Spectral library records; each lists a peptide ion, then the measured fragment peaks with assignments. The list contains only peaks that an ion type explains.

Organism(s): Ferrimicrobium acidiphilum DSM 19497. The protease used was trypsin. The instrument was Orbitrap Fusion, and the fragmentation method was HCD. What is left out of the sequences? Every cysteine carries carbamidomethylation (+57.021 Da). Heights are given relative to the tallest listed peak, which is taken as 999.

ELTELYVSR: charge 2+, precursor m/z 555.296
136.076 11 immonium Y
175.119 46 y1
203.102 51 int(TE-CO)
213.087 63 int(TE-H2O)
215.139 469 a2
225.123 93 b2-H2O
231.098 211 int(TE)
243.134 160 b2
245.125 17 y2-NH3
262.151 190 y2
262.646 12 y4(2+)
326.171 194 b3-H2O
344.183 97 b3
361.219 315 y3
376.221 12 int(LYV)
425.227 62 y7-H2O(2+)
434.232 58 y7(2+)
455.214 192 b4-H2O
473.224 26 b4
481.770 18 y8-H2O(2+)
507.257 24 y4-NH3
524.283 860 y4
546.291 30 precursor-H2O(2+)
558.311 15 a5
568.298 117 b5-H2O
586.311 16 b5
637.366 721 y5
731.358 31 b6-H2O
748.397 48 y6-H2O
766.409 451 y6
849.448 31 y7-H2O
867.456 999 y7
980.539 14 y8
How sure: 99%

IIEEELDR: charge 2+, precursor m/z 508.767
175.119 93 y1
199.181 530 a2
215.139 21 int(IE-CO)
227.176 146 b2
241.082 20 int(EE-H2O)
243.134 28 int(IE)
259.093 13 int(EE)
273.120 12 y2-NH3
290.147 31 y2
356.219 15 b3
370.125 14 int(EEE-H2O)
388.136 13 int(EEE)
403.231 56 y3
452.226 13 y7(2+)
532.273 93 y4
643.306 22 y5-H2O
661.316 211 y5
772.349 122 y6-H2O
790.358 999 y6
903.442 240 y7
How sure: 99%